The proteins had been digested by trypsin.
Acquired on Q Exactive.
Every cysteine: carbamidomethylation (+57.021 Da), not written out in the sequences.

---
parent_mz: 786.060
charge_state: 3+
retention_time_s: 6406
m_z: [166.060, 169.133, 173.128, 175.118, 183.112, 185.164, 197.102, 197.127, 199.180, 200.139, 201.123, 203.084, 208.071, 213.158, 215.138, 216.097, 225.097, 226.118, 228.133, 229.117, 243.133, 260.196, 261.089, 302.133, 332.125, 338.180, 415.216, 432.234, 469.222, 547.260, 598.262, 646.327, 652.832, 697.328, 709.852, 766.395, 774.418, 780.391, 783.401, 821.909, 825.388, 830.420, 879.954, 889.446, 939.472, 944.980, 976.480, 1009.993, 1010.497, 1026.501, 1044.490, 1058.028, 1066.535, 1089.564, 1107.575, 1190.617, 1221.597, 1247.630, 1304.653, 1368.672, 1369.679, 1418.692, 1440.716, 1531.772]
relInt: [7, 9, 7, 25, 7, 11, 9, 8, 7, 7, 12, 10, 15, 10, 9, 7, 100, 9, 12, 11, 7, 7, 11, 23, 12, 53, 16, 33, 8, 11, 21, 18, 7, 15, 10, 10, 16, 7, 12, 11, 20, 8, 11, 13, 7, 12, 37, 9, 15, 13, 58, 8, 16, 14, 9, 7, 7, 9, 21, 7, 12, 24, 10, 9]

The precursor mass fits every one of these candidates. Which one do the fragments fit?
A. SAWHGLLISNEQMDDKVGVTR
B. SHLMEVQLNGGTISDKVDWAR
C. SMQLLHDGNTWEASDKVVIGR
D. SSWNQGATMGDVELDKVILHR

Which one? B, SHLMEVQLNGGTISDKVDWAR.

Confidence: very high
Interpreted peaks:
b2+	225.10
b3+	338.18
y8+	976.48
y3+	432.23
y1+	175.12
y13+	1418.69
y12+	1304.65
b5+	598.26
b7+	825.39
y5+	646.33
y6+	774.42
y19++	1066.54
b6+	697.33
y18++ isotope	1010.50
y9+	1089.56
y7+	889.45
internal IS	201.12
internal VQ	228.13
y4+	547.26
y16++	879.95
internal EV	229.12
y15-NH3++	821.91
internal ME	261.09
y13++	709.85
y14++	766.40
y14+	1531.77
y11+	1247.63
internal TI	215.14
a2+	197.10
y18++	1009.99
y15++	830.42
b4+	469.22
y19-NH3++	1058.03
internal TI-H2O	197.13
prec-NH3+++	780.39
internal IS-CO	173.13
y12++	652.83
y10+	1190.62
internal VQ-CO	200.14
internal GGT	216.10
internal IS-H2O	183.11